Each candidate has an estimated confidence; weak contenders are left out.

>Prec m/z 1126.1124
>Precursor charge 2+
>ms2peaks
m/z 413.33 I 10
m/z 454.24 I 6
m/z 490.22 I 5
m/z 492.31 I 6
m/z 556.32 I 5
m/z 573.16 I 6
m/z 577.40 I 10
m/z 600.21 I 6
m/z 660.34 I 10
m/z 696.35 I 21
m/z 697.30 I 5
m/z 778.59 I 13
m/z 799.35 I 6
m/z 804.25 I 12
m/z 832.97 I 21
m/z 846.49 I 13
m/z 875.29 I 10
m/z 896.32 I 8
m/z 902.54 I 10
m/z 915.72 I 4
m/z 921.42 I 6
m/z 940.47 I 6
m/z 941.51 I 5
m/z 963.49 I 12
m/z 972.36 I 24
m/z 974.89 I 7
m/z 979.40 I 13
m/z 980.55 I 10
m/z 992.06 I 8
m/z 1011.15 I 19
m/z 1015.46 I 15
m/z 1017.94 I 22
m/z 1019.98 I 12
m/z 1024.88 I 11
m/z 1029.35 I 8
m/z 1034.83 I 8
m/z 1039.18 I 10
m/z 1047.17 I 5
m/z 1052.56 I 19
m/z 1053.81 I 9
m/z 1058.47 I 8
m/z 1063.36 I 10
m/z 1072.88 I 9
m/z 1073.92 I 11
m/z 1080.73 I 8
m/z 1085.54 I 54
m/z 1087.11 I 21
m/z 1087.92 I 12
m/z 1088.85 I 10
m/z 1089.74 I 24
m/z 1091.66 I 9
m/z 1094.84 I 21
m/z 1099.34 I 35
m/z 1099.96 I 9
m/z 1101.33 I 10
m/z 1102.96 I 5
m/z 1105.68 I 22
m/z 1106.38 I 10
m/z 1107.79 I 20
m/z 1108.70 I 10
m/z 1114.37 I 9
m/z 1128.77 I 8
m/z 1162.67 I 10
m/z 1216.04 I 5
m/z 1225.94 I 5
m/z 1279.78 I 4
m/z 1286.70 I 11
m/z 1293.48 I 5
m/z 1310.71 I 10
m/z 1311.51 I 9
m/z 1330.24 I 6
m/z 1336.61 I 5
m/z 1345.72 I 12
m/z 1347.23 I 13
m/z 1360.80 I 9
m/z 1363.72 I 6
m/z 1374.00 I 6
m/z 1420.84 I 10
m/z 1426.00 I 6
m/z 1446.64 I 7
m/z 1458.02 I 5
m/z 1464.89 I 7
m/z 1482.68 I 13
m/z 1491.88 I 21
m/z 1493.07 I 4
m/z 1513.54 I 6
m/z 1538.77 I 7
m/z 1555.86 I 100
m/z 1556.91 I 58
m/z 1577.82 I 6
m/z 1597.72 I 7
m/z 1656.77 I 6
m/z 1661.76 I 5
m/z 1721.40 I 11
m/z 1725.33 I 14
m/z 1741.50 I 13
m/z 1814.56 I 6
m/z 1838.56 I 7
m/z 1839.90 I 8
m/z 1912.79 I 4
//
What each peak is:
mz,ion
413.33,b4
490.22,y4
492.31,b5-H2O
660.34,y6
696.35,b7
697.30,b7 13C
778.59,y15^2+
972.36,y10
1085.54,y11
1279.78,b12
1336.61,b13
1345.72,y13
1538.77,y15-NH3
1555.86,y15
1556.91,y15 13C
Interpretation: LPSDPSVPIIM[Oxidation]IGPGTGLAPFR - highly likely
Calculated monoisotopic mass: 2250.2082 Da
Share of listed intensity explained: 28%
Bond coverage: 8 of 21
Species: Ceratopteris richardii
Observed mass: 2250.210 Da

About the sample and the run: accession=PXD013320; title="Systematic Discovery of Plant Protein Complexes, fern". Derived from Ceratopteris richardii. Experimental condition: run type: fraction series; material: frond extract; extract: native extract, size exclusion chromatography. Digestion enzyme: trypsin. MS used: Orbitrap Fusion. MS2 resolution: low (0.5 m/z tolerance).